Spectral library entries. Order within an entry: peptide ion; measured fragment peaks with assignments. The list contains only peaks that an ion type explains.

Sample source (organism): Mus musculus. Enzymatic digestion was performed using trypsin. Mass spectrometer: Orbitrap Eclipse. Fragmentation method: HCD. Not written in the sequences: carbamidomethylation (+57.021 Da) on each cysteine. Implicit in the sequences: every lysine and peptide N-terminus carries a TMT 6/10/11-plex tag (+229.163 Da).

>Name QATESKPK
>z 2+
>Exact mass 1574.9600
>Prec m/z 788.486
peak_mz,relative abundance,assignment
230.170,100,cleaved tag
330.234,18,a1
358.228,28,b1
376.275,9,y1
401.271,5,a2
429.265,13,b2
445.297,4,internal-SK
455.317,4,y2-H2O
473.328,50,y2
502.318,2,a3
512.302,2,b3-H2O
530.313,7,b3
552.327,3,b6^2
631.361,5,a4
659.356,14,b4
718.392,3,a5
728.375,2,b5-H2O
746.387,8,b5
779.973,2,precursor-NH3^2
830.586,3,y3
917.617,7,y4
1046.659,3,y5
1075.650,9,a6
1085.634,2,b6-H2O
1103.645,10,b6
1147.707,6,y6
1218.739,7,y7
Confidence: high

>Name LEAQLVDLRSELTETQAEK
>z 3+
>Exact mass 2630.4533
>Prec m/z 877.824
peak_mz,relative abundance,assignment
230.170,100,cleaved tag
253.166,5,y2^2
315.259,16,a1
343.254,23,b1
376.276,38,y1
444.302,5,a2
472.297,22,b2
505.318,9,y2
543.334,11,b3
576.355,11,y3
643.397,5,a4
671.392,25,b4
704.414,6,y4
784.476,15,b5
805.462,10,y5
817.451,28,y12^2
817.953,40,y12^2 13C
883.544,8,b6
934.504,6,y6
981.546,3,b7-NH3
998.571,28,b7
1035.551,5,y7
1148.634,4,y8
1364.708,4,y10
Confidence: high